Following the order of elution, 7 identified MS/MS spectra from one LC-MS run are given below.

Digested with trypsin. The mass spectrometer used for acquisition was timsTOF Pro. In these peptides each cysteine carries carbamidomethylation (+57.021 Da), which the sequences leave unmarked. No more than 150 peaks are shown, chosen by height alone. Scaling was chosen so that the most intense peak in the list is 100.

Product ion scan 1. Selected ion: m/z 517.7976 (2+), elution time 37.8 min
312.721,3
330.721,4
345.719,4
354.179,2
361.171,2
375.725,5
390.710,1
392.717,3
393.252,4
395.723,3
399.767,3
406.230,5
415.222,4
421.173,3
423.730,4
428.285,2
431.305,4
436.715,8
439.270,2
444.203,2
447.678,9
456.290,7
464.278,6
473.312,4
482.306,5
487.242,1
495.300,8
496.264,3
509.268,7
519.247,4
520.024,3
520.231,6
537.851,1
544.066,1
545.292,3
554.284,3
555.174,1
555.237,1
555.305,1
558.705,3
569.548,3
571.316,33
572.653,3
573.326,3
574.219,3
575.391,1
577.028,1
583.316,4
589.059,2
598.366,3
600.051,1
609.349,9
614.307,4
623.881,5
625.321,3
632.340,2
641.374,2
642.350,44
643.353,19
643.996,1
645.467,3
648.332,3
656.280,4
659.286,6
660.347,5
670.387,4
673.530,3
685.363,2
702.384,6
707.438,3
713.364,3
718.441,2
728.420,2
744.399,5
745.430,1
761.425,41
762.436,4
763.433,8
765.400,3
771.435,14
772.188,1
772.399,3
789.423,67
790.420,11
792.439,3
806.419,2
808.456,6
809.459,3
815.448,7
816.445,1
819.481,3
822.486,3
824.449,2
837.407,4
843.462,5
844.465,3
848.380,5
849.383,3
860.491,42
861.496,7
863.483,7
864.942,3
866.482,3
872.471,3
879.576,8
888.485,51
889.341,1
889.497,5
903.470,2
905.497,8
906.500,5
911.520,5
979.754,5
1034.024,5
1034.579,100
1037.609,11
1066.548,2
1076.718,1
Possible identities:
  RLSVDAFVK | confident
PTMs: none; Elemental formula: C47H79N13O13; Precursor neutral mass: 1033.581 Da
Peak annotations: b7+ = 789.42 | b8+ = 888.49 | b6+ = 642.35 | y8-H2O+ = 860.49 | a7+ = 761.43 | b5+ = 571.32 | b6+ 13C = 643.35 | b7+ 13C = 790.42 | y8-H2O+ 13C = 861.50 | b4+ = 456.29 | y4+ = 464.28 | y3+ = 393.25 | b7-NH3+ = 772.40 | b6-NH3+ = 625.32 | y7+ = 765.40 | b5-NH3+ = 554.28 | b4-NH3+ = 439.27

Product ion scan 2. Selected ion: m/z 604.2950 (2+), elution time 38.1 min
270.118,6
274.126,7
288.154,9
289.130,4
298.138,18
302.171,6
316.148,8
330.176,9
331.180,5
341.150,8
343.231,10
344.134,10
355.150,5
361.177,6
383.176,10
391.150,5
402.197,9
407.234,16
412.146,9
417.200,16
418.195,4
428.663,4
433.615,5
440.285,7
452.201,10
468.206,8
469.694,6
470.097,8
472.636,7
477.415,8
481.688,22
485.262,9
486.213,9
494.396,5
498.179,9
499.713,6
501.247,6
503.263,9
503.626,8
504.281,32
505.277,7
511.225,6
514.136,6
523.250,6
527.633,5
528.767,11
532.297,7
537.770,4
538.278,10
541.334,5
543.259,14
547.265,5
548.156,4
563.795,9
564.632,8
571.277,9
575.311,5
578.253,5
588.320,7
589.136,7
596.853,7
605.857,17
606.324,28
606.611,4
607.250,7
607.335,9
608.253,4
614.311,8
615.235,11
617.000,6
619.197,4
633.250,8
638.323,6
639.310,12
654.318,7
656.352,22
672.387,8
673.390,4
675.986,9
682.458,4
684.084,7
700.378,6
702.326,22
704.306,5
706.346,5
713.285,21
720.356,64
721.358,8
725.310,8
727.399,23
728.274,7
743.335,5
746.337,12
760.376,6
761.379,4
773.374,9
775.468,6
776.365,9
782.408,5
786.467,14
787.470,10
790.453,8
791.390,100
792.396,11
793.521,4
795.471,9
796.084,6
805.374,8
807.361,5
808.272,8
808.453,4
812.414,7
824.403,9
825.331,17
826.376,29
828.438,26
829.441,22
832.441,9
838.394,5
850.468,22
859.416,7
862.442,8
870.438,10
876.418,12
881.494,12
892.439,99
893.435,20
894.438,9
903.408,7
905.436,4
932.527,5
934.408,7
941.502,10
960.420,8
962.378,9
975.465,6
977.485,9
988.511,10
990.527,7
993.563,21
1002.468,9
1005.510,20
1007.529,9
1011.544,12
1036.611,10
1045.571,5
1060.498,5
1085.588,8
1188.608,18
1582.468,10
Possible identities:
  DSLTADTPM(ox)IK | confident
PTMs: oxidation on M9; Elemental formula: C50H86N12O20S; Precursor neutral mass: 1206.575 Da
Peak annotations: y7+ = 791.39 | y8+ = 892.44 | y6+ = 720.36 | y4+ = 504.28 | y8-CH4SO+ = 828.44 | y6-CH4SO+ = 656.35 | y8-CH4SO+ 13C = 829.44 | y9+ = 1005.51 | y8+ 13C = 893.44 | b3-H2O+ = 298.14 | y3+ = 407.23 | b4+ = 417.20 | y7+ 13C = 792.40 | y3-CH4SO+ = 343.23 | a3+ = 288.15 | y8+ 13C2 = 894.44 | y7-H2O+ = 773.37 | y9++ = 503.26 | y6+ 13C = 721.36 | b3+ = 316.15 | y4-CH4SO+ = 440.29 | internal SLT = 302.17 | b7+ = 704.31 | y5-CH4SO+ = 541.33 | y10-H2O++ = 537.77

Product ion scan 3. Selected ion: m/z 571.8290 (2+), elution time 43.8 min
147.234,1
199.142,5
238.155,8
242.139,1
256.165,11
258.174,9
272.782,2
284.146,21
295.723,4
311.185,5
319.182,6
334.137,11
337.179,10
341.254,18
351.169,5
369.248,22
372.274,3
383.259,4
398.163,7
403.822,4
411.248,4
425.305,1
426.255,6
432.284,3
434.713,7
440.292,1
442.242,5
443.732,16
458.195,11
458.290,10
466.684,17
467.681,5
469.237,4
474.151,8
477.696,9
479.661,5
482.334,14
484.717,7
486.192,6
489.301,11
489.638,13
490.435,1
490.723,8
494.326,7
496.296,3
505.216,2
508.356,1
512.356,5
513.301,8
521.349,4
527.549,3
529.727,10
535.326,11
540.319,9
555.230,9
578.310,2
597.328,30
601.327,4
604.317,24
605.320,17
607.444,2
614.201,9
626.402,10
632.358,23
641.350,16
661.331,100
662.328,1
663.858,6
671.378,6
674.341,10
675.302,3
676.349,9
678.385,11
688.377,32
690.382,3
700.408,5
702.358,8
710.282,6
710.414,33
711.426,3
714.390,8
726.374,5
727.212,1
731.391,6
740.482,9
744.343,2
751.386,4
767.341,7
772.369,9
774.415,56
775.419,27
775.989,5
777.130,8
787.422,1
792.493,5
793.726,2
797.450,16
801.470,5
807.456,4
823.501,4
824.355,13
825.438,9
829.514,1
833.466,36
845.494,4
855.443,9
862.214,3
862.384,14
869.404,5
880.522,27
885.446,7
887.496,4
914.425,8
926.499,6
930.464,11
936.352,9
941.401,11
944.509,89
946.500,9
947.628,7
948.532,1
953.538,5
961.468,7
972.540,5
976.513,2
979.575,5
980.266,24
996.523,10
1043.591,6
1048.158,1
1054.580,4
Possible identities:
  VVGLLGPGVM(ox)GK | confident
PTMs: oxidation on M10; Elemental formula: C51H91N13O14S; Precursor neutral mass: 1141.643 Da
Peak annotations: y7+ = 661.33 | y10+ = 944.51 | y8+ = 774.42 | y8-CH4SO+ = 710.41 | y10-CH4SO+ = 880.52 | y8+ 13C = 775.42 | y6+ = 604.32 | b4+ = 369.25 | a4+ = 341.25 | y6+ 13C = 605.32 | b5+ = 482.33 | b3+ = 256.17 | y3-NH3+ = 334.14 | b3-H2O+ = 238.16 | y11+ = 1043.59 | b9+ = 792.49 | y3+ = 351.17 | b2+ = 199.14 | y9+ = 887.50 | b6-H2O+ = 521.35 | y9-CH4SO+ = 823.50

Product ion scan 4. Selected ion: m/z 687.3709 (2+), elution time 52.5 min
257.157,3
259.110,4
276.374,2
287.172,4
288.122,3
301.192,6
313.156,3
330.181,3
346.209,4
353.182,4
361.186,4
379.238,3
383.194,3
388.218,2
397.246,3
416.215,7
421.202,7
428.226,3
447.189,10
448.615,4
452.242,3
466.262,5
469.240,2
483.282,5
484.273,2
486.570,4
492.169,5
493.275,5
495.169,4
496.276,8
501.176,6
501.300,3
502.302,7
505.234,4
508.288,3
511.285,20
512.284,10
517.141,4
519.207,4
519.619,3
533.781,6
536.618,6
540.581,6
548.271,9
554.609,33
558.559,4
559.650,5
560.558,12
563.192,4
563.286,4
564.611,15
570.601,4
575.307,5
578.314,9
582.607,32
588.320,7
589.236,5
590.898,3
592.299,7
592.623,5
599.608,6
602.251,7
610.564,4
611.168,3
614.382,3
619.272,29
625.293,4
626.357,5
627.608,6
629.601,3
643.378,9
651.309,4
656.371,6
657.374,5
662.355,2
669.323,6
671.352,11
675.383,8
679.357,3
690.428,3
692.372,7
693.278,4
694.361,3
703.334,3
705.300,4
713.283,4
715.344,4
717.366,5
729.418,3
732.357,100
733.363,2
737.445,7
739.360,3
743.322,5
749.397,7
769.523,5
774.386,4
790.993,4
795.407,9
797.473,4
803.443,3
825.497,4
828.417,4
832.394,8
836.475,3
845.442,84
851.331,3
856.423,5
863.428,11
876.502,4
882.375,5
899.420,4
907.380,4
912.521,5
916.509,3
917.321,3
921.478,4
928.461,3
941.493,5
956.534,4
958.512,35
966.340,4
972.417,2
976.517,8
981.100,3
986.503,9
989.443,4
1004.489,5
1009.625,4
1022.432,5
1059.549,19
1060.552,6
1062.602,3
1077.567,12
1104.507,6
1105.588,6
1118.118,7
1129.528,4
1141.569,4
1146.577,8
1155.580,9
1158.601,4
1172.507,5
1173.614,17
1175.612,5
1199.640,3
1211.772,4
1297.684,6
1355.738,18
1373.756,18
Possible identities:
  SLNTLILNSGADR | confident
PTMs: none; Elemental formula: C57H100N18O21; Precursor neutral mass: 1372.727 Da
Peak annotations: y7+ = 732.36 | y8+ = 845.44 | y6+ = 619.27 | b5-H2O+ = 511.29 | y11+ = 1173.61 | b5-H2O+ 13C = 512.28 | b4+ = 416.22 | b7-H2O+ = 737.45 | y6-NH3+ = 602.25 | y9-NH3+ = 941.49 | y3+ = 361.19 | a3+ = 287.17 | y5+ = 505.23 | b9+ = 956.53 | y8-NH3+ = 828.42 | y7+ 13C = 733.36 | a4+ = 388.22

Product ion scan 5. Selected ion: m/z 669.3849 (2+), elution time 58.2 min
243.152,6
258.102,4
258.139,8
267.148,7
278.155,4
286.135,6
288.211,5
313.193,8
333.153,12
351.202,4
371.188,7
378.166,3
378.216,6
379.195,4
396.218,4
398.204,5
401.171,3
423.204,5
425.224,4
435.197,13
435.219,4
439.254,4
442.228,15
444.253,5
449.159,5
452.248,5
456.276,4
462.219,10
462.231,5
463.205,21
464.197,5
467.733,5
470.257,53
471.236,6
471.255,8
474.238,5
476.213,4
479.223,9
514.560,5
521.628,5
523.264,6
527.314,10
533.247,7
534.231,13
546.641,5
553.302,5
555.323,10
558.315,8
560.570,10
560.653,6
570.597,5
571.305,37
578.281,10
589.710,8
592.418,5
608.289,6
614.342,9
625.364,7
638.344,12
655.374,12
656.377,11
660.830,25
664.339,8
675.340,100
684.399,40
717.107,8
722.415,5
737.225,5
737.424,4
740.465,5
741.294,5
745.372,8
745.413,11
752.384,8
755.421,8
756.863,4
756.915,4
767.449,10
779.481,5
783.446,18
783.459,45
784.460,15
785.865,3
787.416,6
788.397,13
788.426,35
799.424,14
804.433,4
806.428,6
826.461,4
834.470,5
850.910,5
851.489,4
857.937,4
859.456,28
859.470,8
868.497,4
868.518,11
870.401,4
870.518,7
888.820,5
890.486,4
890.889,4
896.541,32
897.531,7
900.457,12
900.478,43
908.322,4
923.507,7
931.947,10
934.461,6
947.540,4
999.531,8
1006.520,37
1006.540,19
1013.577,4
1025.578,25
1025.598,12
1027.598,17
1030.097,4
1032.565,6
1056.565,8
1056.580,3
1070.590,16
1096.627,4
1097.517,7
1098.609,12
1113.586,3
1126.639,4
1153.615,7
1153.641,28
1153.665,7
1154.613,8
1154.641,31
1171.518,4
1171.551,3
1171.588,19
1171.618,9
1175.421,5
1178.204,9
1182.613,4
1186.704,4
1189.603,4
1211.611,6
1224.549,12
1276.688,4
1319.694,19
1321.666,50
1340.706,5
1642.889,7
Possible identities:
  ALGAEIVLTPPEK | confident
PTMs: none; Elemental formula: C61H104N14O19; Precursor neutral mass: 1336.755 Da
Peak annotations: y4+ = 470.26 | y7+ = 783.46 | y6+ = 684.40 | y5+ = 571.31 | y8+ = 896.54 | y11+ 13C = 1154.64 | y11+ = 1153.64 | y9+ = 1025.58 | y7+ 13C = 784.46 | b5+ = 442.23 | b9+ = 868.52 | b8+ = 767.45 | a6+ = 527.31 | b6+ = 555.32 | b4+ = 313.19 | y2-H2O+ = 258.14 | y12-NH3++ = 625.36 | internal LGAE = 371.19 | y5-H2O+ = 553.30 | y4-H2O+ = 452.25 | b10-H2O+ = 947.54 | y10+ = 1096.63

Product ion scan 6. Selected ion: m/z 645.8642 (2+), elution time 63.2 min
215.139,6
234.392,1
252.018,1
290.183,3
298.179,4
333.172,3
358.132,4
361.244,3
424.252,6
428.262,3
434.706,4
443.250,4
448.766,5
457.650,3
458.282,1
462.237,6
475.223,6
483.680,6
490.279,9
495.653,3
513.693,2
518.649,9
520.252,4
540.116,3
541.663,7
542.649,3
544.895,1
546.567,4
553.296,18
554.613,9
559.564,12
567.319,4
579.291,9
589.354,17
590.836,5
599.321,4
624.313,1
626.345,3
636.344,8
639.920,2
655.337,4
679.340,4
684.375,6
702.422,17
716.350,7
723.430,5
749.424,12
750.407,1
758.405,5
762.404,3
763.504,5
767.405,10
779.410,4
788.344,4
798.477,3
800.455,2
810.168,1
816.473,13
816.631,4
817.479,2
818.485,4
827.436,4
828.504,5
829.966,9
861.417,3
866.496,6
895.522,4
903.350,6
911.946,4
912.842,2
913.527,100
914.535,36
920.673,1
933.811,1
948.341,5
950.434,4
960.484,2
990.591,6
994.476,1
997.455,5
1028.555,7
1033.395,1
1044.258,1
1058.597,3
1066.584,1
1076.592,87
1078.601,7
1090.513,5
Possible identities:
  TLYPNIVETIK | confident
PTMs: none; Elemental formula: C60H99N13O18; Precursor neutral mass: 1289.714 Da
Peak annotations: y8+ = 913.53 | y9+ = 1076.59 | y8+ 13C = 914.54 | internal PNIVE = 553.30 | y6+ = 702.42 | y5+ = 589.35 | y7+ = 816.47 | y4+ = 490.28 | b2+ = 215.14 | internal PNIV = 424.25 | b6-H2O+ = 684.38 | y8-NH3++ = 448.77 | y8-H2O+ = 895.52 | internal IVET = 443.25 | y3+ = 361.24 | y7-H2O+ = 798.48 | y9-H2O+ = 1058.60 | y7+ 13C = 817.48

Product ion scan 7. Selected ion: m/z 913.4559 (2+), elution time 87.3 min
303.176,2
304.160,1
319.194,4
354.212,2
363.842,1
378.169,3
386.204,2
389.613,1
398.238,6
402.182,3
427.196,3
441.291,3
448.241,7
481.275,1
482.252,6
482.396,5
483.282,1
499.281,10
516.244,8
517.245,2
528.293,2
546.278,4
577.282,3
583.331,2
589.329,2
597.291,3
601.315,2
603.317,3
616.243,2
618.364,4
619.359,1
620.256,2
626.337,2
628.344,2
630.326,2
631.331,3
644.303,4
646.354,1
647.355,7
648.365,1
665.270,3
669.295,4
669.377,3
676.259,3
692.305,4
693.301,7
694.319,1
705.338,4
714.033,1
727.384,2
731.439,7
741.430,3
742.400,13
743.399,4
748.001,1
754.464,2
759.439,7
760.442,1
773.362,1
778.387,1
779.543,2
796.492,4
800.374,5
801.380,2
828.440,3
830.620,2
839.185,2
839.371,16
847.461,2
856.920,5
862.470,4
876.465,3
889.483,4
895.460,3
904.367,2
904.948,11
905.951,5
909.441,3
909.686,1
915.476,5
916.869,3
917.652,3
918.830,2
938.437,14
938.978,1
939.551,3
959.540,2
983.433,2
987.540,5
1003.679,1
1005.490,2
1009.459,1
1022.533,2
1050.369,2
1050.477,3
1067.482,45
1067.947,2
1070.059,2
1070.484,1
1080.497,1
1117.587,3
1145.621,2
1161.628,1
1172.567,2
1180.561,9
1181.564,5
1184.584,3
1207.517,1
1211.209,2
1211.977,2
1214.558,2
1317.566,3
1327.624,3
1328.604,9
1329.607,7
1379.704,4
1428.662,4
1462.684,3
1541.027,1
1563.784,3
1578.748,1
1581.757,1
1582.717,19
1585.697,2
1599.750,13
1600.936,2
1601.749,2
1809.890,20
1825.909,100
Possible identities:
  IIGNTFIEVFDEEATK | confident
PTMs: none; Elemental formula: C83H128N18O28; Precursor neutral mass: 1824.897 Da
Peak annotations: p+ = 1825.91 | y9+ = 1067.48 | y14-NH3+ = 1582.72 | y7+ = 839.37 | y8+ = 938.44 | y14+ = 1599.75 | b7-NH3+ = 742.40 | p-NH3++ = 904.95 | b5+ = 499.28 | y10+ = 1180.56 | b7+ = 759.44 | y4+ = 448.24 | a7+ = 731.44 | b4+ = 398.24 | b5-NH3+ = 482.25 | b9+ = 987.54 | y14++ = 800.37 | y10+ 13C = 1181.56 | y15++ = 856.92 | y6+ = 692.31 | y12+ = 1428.66 | b7-NH3+ 13C = 743.40 | y3+ = 319.19 | y5+ = 577.28 | y9-NH3+ = 1050.48 | y11+ = 1327.62 | b7-H2O+ = 741.43 | b10-NH3+ = 1117.59 | b6-H2O+ = 628.34 | y14-H2O+ = 1581.76 | b5-H2O+ = 481.28 | b6+ = 646.35 | b14+ = 1578.75 | b7+ 13C = 760.44